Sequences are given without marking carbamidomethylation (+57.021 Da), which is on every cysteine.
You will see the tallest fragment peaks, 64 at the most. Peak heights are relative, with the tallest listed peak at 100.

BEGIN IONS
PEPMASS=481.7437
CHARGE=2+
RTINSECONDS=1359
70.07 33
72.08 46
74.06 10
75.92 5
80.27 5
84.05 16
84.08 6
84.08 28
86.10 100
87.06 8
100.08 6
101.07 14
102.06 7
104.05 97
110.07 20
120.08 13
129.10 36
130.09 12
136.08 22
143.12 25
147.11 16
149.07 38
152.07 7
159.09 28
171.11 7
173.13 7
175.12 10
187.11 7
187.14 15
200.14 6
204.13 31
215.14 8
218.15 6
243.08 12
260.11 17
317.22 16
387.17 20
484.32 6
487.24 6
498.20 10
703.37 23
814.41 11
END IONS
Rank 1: MQAEWIGK
How sure: 95%
PTMs: none
Chemical formula: C43H67N11O12S
Share of listed intensity explained: 64%
Fragment annotation: 86.10: L/I immonium; 104.05: M immonium; 129.10: y1-H2O; 204.13: y2; 159.09: W immonium; 84.08: K-NH3 immonium; 143.12: int(IG-CO); 703.37: y6; 387.17: int(AEW); 260.11: b2; 147.11: y1; 84.05: E-H2O immonium; 317.22: y3; 101.07: Q immonium; 243.08: b2-NH3; 130.09: y1-NH3; 814.41: y7-NH3; 171.11: int(IG); 187.11: y2-NH3; 102.06: E immonium

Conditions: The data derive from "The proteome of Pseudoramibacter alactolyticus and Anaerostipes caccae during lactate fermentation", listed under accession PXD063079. The study's record names Anaerostipes caccae and Pseudoramibacter alactolyticus. Experimental condition: material: cells; time: mid-exponential phase. Digestion of the proteins employed trypsin. The measurements used Q Exactive as the mass spectrometer and HCD for fragmentation.